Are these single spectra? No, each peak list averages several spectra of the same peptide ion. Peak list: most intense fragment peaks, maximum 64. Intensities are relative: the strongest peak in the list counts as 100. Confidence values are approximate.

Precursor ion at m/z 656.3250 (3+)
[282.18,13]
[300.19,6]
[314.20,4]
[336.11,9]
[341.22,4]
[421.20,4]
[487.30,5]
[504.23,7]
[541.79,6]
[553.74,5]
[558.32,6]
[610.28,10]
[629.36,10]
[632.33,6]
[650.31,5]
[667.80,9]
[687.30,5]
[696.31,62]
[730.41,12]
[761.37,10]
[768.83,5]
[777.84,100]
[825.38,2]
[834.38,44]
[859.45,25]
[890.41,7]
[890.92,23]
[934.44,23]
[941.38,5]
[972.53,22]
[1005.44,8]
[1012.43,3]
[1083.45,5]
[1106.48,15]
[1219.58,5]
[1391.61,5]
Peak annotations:
504.23	y4
632.33	y5
761.37	y6
890.41	y7
1005.44	y8
1106.48	y9
553.74	y9 2+
1219.58	y10
610.28	y10 2+
667.80	y11 2+
1391.61	y12
696.31	y12 2+
777.84	y13 2+
834.38	y14 2+
890.92	y15 2+
934.44	y16 2+
300.19	b3
687.30	y12-H2O 2+
768.83	y13-H2O 2+
825.38	y14-H2O 2+
282.18	b3-H2O
558.32	b5-H2O
650.31	precursor-H2O 3+
314.20	int SLL
336.11	int YGD
Top candidate: VSLLYGDLTDEEKEEAR
Est. probability: 0.99
Modifications: none
Calculated mass: 1965.9531 Da
Cleavages seen: 13 of 16

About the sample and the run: The sample material stems from Zea mays. Frag. method: CID.